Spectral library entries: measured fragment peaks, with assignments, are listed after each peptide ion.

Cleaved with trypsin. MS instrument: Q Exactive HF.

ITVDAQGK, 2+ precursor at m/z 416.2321
(101.0712,18) immonium Q
(110.0714,67)
(120.0809,35)
(129.1022,100) y(1)-H2O
(130.0864,22) y(1)-NH3
(136.0755,32)
(142.1226,30)
(147.1129,30) y(1)
(158.0922,15)
(173.1286,26)
(175.1187,71)
(187.1438,68) a(2)
(197.1284,25) b(2)-H2O
(201.1232,13)
(204.1339,29) y(2)
(215.1383,37) b(2)
(235.0822,52)
(238.9450,12)
(252.1089,55)
(277.6566,24)
(288.2036,13)
(314.1820,12) y(3)-H2O
(315.1678,16) y(3)-NH3
(332.1933,16) y(3)
(344.9744,19)
(345.9764,57)
(346.9751,22)
(359.6846,18)
(383.7108,16)
(399.6776,15)
(403.2290,41) y(4)
(408.1935,13)
(482.2342,73)
(518.2566,49) y(5)
(554.3082,17)
(581.3041,79)
(591.2916,13)
(617.3243,72) y(6)
(702.3528,13)
(718.3713,73) y(7)
Assignment confidence: 99%

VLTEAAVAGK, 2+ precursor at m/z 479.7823
(102.0552,8) immonium E
(110.0713,24)
(112.0874,7)
(115.0866,7)
(129.1021,35) y(1)-H2O
(130.0860,10) y(1)-NH3
(136.0753,61)
(147.1123,16) y(1)
(157.1329,5)
(158.0917,18)
(173.1278,17)
(175.1185,100)
(185.1643,51) a(2)
(201.1226,8)
(204.1338,6) y(2)
(206.0924,14)
(213.1587,19) b(2)
(215.1384,7)
(231.0956,7)
(275.1708,16) y(3)
(278.1498,7)
(302.1333,5) internal-TEA
(306.1427,8)
(321.1549,76)
(338.1811,8)
(373.1704,9) internal-TEAA
(374.2368,8) y(4)
(392.1915,14)
(421.2411,9) y(9)-H2O^2
(445.2163,9)
(452.1978,11)
(462.1833,6)
(462.2480,8)
(463.2289,33)
(516.3143,14) y(6)
(645.3526,12) y(7)
(647.3009,5)
(746.4020,41) y(8)
(756.3857,6)
(760.3822,6)
Assignment confidence: 99%

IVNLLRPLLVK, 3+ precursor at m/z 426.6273
(110.0713,9)
(120.0807,24)
(129.1019,47) y(1)-H2O
(130.0859,57) y(1)-NH3
(136.0753,17)
(147.1122,75) y(1)
(151.9957,8)
(173.1282,7)
(175.1184,9)
(185.1643,100) a(2)
(198.9910,7)
(200.1387,28) internal-NL-CO
(203.1273,9)
(210.1407,13)
(210.1647,7)
(213.1589,22) b(2)
(214.1184,13) internal-VN
(228.1344,11) internal-NL
(246.1803,31) y(2)
(327.2021,9) b(3)
(476.3372,9) y(8)^2
(481.3307,7)
(497.3191,14) internal-NLLR
(533.3582,47) y(9)^2
(569.3983,8) y(5)
(582.8937,40) y(10)^2
(593.4097,8)
(706.4877,9)
(707.4550,21)
(725.4946,8) y(6)
(792.5443,18)
(806.5170,12) b(7)
(820.5377,51)
(838.5865,23) y(7)
(891.6051,36) a(8)
(919.6069,55) b(8)
(951.6650,11) y(8)
(990.6749,12)
(1018.6786,14)
(1019.6618,7)
Assignment confidence: 99%